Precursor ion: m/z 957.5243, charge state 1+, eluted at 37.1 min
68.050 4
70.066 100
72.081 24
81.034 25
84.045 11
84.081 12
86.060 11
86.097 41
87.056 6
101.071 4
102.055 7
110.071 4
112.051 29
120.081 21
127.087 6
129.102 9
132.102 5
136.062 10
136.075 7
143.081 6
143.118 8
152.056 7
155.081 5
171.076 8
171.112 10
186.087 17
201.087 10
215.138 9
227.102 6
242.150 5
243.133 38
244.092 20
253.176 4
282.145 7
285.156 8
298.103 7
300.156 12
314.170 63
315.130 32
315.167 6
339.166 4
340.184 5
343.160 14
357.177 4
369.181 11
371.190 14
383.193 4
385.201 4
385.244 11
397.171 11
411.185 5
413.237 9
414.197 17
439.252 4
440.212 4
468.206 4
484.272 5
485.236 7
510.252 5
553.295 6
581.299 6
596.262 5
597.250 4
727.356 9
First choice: IEAVANEVL (confidence 0.98)
Modifications: none; Elemental formula: C42H72N10O15; Calculated mass: 956.5179 Da; Precursor error: -0.9 ppm; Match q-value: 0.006; From protein: Laminin subunit beta-1 (LAMB1, P07942); Precursor neutral mass: 956.517 Da; Order taken from the database: I1-E2, N6-E7
Peak annotations:
y1 +L	132.102
b2 +IE	243.133
b3 +A	314.170
b4 +V	413.237
b5 +A	484.272
b7 +NE	727.356
b6-NH3	581.299
a2	215.138
a4	385.244
internal-AVA	242.150
internal-EAV-H2O	282.145
internal-VAN	285.156
internal-EAV	300.156
internal-ANE	315.130
internal-NEV	343.160
internal-EAVA	371.190
internal-VANE	414.197
immonium V	72.081
immonium E-H2O	84.045
immonium L/I	86.097
immonium N	87.056
immonium E	102.055

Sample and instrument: The sample was prepared from Homo sapiens. Tissue pulverised and lysed; HLA class I complexes immunopurified with W6/32 antibody on Protein G; peptides eluted in 10% acetic acid; offline RP-HPLC into 11 pooled fractions; nano LC-MS/MS on Q Exactive, label-free. Take into account that no protease digestion was applied to these peptides. Instrument | Q Exactive HF.